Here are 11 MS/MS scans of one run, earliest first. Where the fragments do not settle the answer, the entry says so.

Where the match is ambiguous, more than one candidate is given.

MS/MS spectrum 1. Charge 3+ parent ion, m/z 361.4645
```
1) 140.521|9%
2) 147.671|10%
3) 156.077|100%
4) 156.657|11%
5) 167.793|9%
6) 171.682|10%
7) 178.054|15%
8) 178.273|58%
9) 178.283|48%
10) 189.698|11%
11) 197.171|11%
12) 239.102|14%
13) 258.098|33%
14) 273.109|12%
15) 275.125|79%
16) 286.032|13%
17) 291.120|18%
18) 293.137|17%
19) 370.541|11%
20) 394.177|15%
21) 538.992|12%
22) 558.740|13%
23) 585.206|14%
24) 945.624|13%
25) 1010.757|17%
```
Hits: no peptide assigned
Observed mass: 1081.372 Da

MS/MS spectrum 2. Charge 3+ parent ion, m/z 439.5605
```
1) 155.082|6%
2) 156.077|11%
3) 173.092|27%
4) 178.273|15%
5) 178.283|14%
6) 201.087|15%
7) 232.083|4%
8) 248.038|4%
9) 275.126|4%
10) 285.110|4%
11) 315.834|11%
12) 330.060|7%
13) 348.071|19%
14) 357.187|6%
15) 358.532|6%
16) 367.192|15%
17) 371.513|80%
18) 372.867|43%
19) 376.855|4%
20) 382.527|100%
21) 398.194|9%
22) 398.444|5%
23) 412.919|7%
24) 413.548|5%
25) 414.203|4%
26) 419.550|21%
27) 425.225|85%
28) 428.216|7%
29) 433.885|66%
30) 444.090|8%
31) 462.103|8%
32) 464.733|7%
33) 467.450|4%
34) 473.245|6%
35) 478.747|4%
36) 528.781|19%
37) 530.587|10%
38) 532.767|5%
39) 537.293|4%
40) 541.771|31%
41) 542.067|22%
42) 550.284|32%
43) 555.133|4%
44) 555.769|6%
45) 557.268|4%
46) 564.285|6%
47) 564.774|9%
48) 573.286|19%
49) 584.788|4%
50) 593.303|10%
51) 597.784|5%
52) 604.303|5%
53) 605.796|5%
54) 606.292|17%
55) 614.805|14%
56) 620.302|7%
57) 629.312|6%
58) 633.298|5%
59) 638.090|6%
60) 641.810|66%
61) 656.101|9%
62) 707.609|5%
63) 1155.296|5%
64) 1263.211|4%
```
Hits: no reliable match
Observed mass: 1315.660 Da

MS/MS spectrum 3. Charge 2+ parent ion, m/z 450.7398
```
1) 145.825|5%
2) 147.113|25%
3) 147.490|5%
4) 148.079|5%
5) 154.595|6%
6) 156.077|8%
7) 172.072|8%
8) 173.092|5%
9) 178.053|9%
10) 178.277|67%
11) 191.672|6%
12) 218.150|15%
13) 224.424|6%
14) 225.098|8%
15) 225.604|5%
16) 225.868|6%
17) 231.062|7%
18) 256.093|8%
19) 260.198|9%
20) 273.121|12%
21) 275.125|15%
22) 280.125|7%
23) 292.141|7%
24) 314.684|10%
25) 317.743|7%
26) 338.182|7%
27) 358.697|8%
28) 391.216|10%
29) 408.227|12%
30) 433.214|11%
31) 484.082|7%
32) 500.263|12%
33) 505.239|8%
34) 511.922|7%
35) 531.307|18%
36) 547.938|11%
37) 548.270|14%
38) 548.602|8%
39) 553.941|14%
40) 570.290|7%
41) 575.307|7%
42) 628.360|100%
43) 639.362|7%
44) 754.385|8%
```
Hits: {"NGTPPMRK": "toss-up, 40%"}
Observed mass: 899.465 Da
Peak annotations: 147.113 y1 +K, 531.307 y4 +PMR, 628.360 y5 +P, 314.684 y5++, 172.072 b2 +NG, 273.121 b3 +T, 256.093 b3-NH3

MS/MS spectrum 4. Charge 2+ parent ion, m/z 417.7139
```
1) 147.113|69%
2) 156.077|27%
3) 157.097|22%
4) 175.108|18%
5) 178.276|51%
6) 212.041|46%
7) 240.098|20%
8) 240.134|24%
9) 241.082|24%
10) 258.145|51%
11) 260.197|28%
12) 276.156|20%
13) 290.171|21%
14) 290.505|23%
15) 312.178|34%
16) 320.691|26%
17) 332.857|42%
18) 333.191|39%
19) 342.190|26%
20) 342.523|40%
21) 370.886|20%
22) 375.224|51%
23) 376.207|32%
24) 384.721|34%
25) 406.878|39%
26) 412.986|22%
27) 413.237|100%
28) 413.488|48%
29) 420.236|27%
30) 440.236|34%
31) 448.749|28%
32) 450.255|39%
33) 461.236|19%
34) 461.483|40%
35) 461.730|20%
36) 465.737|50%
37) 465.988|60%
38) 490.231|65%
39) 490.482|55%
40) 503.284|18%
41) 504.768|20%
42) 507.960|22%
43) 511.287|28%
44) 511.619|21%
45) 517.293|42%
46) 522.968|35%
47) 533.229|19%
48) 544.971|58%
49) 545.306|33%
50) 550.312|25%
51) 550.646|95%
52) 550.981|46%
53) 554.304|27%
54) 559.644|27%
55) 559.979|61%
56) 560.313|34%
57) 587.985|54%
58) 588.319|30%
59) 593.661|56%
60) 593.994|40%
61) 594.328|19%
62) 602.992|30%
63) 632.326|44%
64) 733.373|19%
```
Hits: {"TTEQDLK": "very likely, 90%"}
Mods: none; Observed mass: 833.413 Da; Stretches of unproven order: none
Peak annotations: 147.113 y1 +K, 260.197 y2 +L, 375.224 y3 +D, 503.284 y4 +Q, 632.326 y5 +E, 733.373 y6 +T, 175.108 a2

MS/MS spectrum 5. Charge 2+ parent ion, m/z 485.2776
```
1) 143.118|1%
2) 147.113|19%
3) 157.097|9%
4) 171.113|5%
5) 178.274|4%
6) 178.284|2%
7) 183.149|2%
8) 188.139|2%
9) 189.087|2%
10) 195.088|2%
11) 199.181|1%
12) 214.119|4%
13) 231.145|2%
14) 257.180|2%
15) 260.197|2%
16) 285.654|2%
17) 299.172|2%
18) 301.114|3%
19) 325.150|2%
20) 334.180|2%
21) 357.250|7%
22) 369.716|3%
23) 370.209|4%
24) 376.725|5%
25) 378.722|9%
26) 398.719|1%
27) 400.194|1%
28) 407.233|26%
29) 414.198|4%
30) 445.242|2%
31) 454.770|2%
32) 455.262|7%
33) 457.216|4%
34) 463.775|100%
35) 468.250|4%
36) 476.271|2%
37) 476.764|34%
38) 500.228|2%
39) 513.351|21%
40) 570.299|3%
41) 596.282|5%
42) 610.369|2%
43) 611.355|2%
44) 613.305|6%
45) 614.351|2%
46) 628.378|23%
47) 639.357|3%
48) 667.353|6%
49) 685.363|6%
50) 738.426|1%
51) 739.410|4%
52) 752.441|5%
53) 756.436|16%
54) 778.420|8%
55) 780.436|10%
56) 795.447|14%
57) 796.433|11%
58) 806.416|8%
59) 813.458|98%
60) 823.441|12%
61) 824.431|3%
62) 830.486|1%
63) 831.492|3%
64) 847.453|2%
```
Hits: not identified
Observed mass: 968.541 Da

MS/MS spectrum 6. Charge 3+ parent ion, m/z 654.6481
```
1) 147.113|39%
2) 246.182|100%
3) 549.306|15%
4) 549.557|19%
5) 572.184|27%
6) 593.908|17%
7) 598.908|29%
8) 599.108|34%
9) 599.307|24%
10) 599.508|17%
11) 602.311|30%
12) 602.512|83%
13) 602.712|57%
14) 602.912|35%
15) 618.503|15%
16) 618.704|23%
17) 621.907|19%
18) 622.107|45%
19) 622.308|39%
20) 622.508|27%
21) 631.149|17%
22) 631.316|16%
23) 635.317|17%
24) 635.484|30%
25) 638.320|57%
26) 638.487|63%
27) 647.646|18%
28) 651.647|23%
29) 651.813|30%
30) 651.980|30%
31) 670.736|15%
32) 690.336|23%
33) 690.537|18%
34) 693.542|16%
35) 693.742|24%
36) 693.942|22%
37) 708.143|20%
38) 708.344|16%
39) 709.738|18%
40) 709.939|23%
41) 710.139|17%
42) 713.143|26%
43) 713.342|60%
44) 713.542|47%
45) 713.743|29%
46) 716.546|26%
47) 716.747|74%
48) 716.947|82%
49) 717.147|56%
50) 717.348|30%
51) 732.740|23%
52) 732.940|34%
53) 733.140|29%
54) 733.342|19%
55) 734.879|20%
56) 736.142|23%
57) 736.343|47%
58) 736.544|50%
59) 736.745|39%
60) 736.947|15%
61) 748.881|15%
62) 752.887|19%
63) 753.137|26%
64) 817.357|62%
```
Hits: no peptide assigned
Observed mass: 1960.922 Da

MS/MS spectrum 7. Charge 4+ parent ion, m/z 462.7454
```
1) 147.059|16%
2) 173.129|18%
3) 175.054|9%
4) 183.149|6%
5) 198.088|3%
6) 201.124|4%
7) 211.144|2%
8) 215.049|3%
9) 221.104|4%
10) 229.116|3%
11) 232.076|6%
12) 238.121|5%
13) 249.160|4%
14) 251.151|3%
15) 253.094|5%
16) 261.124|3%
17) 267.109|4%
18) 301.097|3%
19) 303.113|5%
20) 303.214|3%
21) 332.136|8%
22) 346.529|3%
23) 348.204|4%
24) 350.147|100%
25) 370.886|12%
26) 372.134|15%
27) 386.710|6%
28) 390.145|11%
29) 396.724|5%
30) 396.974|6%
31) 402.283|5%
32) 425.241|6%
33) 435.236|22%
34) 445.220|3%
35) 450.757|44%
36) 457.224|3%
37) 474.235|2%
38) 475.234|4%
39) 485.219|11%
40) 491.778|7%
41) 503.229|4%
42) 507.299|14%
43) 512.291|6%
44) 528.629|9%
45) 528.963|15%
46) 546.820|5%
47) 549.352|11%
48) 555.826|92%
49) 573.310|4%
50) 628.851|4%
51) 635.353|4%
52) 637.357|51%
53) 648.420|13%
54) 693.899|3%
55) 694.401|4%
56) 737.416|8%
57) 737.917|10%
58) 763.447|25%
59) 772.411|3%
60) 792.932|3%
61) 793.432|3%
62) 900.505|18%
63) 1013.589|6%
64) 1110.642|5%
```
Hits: unidentified
Observed mass: 1846.952 Da

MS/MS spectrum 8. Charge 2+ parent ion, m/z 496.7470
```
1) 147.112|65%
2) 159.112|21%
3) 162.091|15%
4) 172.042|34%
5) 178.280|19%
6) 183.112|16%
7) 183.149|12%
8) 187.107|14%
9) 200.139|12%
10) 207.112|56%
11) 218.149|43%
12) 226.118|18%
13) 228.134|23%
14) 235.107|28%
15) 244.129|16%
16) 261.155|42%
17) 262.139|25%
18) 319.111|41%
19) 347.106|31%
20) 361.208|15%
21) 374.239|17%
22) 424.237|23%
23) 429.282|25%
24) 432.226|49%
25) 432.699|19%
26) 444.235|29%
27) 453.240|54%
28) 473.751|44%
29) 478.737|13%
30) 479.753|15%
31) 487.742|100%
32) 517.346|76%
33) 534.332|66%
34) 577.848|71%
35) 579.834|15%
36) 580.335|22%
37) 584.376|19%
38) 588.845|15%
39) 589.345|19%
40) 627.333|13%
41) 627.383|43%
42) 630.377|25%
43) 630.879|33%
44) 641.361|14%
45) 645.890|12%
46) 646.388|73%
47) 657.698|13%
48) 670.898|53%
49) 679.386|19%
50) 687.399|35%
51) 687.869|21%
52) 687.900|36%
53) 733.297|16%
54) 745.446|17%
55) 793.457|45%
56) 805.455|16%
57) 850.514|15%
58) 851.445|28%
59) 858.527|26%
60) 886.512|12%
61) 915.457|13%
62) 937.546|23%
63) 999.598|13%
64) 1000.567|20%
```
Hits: no reliable match
Observed mass: 991.479 Da

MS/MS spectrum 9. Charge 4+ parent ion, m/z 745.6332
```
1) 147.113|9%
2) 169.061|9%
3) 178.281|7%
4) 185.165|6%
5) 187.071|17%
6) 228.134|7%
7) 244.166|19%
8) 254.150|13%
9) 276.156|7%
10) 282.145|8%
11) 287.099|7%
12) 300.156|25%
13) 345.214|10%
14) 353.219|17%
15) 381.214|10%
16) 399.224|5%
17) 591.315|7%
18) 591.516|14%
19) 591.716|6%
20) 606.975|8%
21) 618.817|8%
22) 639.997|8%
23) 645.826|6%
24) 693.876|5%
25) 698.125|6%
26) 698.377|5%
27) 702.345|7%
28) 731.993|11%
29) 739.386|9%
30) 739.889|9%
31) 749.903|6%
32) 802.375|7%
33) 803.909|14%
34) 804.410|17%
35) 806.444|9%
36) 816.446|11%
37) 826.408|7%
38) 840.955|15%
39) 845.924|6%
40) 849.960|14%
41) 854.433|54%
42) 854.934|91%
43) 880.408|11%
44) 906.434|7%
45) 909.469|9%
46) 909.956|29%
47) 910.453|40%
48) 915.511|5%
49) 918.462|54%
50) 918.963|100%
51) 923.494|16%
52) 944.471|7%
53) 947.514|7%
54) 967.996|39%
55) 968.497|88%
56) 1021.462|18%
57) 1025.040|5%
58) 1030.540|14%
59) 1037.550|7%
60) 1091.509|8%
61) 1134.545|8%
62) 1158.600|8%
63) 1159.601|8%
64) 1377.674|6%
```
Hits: {"RRVALSPVTENSTSLSFLDSC(cam)NSLTPK": "very likely, 90%"}
Mods: carbamidomethylation on C21; Observed mass: 2978.504 Da; Stretches of unproven order: R1-S14, S20-L24
Peak annotations: 147.113 y1 +K, 244.166 y2 +P, 345.214 y3 +T, 906.434 y8, 1021.462 y9 +D, 1134.545 y10 +L, 749.903 b14++, 806.444 b15++ +L, 849.960 b16++ +S, 923.494 b17++ +F, 1037.550 b19++ +LD, 802.375 y7-NH3, 826.408 y15-H2O++, 840.955 b16-H2O++
Looks chimeric with: ISMQDVDLSLGSPK, charge 2, m/z 745.38; its peaks: 816.446 y8, 915.511 y9, 1030.540 y10, 1158.600 y11

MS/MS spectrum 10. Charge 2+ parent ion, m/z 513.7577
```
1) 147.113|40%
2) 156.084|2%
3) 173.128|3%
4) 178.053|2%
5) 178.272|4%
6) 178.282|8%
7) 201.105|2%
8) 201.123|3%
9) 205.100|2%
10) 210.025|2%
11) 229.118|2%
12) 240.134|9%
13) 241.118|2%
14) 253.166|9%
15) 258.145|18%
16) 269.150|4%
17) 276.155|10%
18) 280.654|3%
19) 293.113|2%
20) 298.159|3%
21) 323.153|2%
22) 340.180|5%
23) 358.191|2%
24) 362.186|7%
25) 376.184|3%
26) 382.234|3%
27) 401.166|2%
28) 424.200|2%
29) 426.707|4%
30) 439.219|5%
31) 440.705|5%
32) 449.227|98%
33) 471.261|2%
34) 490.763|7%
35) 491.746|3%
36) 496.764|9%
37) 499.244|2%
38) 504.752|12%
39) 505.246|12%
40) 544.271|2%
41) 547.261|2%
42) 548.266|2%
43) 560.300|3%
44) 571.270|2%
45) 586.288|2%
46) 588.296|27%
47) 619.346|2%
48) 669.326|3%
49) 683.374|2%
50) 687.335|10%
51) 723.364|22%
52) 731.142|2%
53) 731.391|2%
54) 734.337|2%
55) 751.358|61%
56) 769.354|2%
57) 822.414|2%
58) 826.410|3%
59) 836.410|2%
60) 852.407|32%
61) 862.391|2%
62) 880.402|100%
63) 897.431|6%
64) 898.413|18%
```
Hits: no confident match
Observed mass: 1025.501 Da

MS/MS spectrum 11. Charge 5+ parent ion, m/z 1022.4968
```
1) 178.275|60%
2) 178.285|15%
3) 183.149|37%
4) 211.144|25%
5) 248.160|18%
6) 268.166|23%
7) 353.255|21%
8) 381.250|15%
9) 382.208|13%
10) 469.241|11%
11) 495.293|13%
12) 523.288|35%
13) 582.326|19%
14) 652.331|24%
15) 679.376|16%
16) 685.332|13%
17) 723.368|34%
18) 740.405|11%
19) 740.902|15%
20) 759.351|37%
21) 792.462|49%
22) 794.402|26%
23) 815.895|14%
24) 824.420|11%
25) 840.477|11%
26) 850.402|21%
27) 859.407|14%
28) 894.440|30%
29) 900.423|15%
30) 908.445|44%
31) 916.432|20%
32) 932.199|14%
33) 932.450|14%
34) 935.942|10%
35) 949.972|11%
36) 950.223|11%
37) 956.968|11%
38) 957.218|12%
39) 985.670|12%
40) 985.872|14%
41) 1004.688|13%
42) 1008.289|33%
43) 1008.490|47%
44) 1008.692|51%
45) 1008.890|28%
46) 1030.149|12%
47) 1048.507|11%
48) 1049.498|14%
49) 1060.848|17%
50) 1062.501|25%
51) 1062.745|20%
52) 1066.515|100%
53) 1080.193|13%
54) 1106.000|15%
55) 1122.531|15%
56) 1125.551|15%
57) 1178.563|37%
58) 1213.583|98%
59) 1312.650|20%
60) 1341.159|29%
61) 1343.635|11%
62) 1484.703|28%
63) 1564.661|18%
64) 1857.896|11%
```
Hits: no confident match
Observed mass: 5107.448 Da

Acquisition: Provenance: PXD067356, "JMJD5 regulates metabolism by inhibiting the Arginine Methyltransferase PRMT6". The study's record names Homo sapiens and Mus musculus. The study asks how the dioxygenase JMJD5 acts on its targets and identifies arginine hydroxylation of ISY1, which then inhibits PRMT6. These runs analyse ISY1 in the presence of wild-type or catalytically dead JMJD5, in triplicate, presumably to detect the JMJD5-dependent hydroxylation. The digestion used trypsin. Instrument: Orbitrap Fusion Lumos (fragmentation by HCD).